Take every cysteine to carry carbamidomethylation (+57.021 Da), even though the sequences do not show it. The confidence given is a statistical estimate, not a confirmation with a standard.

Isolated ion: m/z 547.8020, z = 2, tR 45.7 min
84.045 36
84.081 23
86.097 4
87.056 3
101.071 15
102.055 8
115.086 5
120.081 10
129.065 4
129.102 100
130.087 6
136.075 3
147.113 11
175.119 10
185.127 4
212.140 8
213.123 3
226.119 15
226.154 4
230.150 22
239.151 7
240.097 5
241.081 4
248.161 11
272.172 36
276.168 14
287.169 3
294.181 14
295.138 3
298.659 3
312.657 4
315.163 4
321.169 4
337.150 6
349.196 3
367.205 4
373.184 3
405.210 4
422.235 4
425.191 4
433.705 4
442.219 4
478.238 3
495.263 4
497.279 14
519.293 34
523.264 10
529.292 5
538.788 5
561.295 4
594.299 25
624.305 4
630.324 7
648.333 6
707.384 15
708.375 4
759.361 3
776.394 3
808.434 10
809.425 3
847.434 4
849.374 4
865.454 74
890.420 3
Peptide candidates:
1. TKGTIAGQYR [99%]
Molecular formula: C47H79N15O15; Error: +1.3 ppm; Intensity explained: 40%; Cleavages seen: 7 of 9; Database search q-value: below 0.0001; Observed mass: 1093.589 Da; Residues whose order the peaks leave open: G7-Y9
Peak assignments: imm(Q-NH3) at 84.045 | imm(K-NH3) at 84.081 | imm(L/I) at 86.097 | imm(Q) at 101.071 | imm(Y) at 136.075 | y1 at 175.119 | b2-H2O at 212.140 | b2-NH3 at 213.123 | b2 at 230.150 | b3 at 287.169 | y9^2 at 497.279 | y4 at 523.264 | y5 at 594.299 | y6 at 707.384 | y7 at 808.434 | y8 at 865.454

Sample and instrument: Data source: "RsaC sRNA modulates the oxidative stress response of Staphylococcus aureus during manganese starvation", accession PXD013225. The sample was prepared from Staphylococcus aureus. enzyme=trypsin.